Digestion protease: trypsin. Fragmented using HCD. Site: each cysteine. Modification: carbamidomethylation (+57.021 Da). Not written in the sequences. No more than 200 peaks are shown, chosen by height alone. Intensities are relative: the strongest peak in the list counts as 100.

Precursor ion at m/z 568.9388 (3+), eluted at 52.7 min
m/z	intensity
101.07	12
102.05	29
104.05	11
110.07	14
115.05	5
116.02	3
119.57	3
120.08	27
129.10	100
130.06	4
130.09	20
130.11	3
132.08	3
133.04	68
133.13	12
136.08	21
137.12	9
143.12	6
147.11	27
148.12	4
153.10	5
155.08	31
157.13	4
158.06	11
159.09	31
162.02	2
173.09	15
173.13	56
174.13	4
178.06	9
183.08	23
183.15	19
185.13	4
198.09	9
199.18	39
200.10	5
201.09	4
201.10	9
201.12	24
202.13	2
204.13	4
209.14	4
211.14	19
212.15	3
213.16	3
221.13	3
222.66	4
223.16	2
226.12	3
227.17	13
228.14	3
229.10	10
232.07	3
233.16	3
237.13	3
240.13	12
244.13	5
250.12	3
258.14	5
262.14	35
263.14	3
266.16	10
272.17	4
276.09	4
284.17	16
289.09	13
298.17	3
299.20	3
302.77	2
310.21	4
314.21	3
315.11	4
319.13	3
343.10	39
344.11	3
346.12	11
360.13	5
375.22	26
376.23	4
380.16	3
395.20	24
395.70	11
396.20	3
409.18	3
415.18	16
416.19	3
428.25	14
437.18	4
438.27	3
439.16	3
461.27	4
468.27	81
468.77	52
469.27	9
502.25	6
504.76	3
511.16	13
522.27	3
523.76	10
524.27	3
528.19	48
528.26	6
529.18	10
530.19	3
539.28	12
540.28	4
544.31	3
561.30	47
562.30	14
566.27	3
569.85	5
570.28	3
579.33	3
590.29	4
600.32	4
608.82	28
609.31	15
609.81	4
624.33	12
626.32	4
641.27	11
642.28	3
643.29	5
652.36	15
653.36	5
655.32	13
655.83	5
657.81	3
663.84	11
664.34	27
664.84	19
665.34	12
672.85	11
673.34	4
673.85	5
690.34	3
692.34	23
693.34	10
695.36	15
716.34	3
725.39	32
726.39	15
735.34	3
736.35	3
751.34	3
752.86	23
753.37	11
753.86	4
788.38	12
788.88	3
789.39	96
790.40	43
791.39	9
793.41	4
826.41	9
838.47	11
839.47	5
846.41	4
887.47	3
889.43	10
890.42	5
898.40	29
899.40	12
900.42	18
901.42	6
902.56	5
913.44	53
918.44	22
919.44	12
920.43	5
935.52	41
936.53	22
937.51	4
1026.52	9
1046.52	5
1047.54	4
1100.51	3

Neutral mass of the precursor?
The m/z less the proton mass (1.00728), all multiplied by 3, is 1703.795 Da.

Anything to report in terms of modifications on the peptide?
No modifications to list.

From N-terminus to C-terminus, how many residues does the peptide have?
The peptide is 14 residues long.

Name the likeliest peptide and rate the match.
EACQGLKEPMWLDK, probability 99%

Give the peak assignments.
m/z 101.07: imm(Q)
m/z 102.05: a1
m/z 104.05: imm(M)
m/z 129.10: y1-H2O
m/z 130.09: y1-NH3
m/z 130.11: y1-H2O isotope
m/z 133.04: imm(C(cam))
m/z 147.11: y1
m/z 148.12: y1 isotope
m/z 159.09: imm(W)
m/z 173.09: a2
m/z 183.08: b2-H2O
m/z 201.09: b2
m/z 201.10: internal-PM-CO
m/z 229.10: internal-PM
m/z 232.07: internal-AC
m/z 240.13: internal-KE-H2O
m/z 244.13: y2-H2O
m/z 258.14: internal-KE
m/z 262.14: y2
m/z 263.14: y2 isotope
m/z 289.09: internal-CQ
m/z 343.10: b3-H2O
m/z 344.11: b3-H2O isotope
m/z 346.12: internal-CQG
m/z 360.13: internal-ACQ
m/z 375.22: y3
m/z 376.23: y3 isotope
m/z 395.20: y6++
m/z 395.70: y6++ isotope
m/z 396.20: y6++ 2nd isotope
m/z 415.18: internal-PMW
m/z 416.19: internal-PMW isotope
m/z 428.25: internal-GLKE
m/z 502.25: y12+++
m/z 523.76: y8++
m/z 528.19: b5-H2O
m/z 528.26: internal-PMWL
m/z 529.18: b5-H2O isotope
m/z 530.19: b5-H2O 2nd isotope
m/z 561.30: y4
m/z 562.30: y4 isotope
m/z 608.82: y10++
m/z 641.27: b6-H2O
m/z 642.28: b6-H2O isotope
m/z 643.29: internal-PMWLD
m/z 663.84: y11-H2O++
m/z 664.34: y11-NH3++
m/z 664.84: y11-NH3++ isotope
m/z 665.34: y11-NH3++ 2nd isotope
m/z 672.85: y11++
m/z 673.34: y11++ isotope
m/z 673.85: y11++ 2nd isotope
m/z 692.34: y5
m/z 693.34: y5 isotope
m/z 752.86: y12++
m/z 753.37: y12++ isotope
m/z 788.38: y13++
m/z 788.88: y13++ isotope
m/z 789.39: y6
m/z 790.40: y6 isotope
m/z 791.39: y6 2nd isotope
m/z 898.40: b8-H2O
m/z 899.40: b8-H2O isotope
m/z 900.42: y7-H2O
m/z 901.42: y7-H2O isotope
m/z 918.44: y7
m/z 919.44: y7 isotope
m/z 1046.52: y8